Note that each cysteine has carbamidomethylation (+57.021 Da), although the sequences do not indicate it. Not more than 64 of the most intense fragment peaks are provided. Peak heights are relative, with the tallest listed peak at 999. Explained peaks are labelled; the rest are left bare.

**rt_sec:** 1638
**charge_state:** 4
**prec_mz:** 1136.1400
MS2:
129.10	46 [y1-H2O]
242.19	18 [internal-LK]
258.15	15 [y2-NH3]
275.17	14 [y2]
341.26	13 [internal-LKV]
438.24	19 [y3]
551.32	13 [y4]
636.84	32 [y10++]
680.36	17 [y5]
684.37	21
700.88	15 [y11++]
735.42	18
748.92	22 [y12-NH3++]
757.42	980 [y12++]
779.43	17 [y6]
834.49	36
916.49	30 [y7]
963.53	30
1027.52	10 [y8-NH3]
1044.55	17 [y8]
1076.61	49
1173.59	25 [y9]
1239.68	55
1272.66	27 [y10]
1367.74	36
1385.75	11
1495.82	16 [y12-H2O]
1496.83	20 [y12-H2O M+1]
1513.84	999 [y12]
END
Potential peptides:
#1 [+43.0058]-N[+0.9840]TSELREAVPEPVLLSRAELRLLRLKLKVEQHVELYQK, probability 0.60
#2 [+43.0058]-NTSELREAVPEPVLLSRAELRLLRLKLKVEQHVELYQK isolated at M+1, probability 0.25
Measured neutral mass: 4540.531 Da

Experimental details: The material is from Homo sapiens. The method of fragmentation was HCD.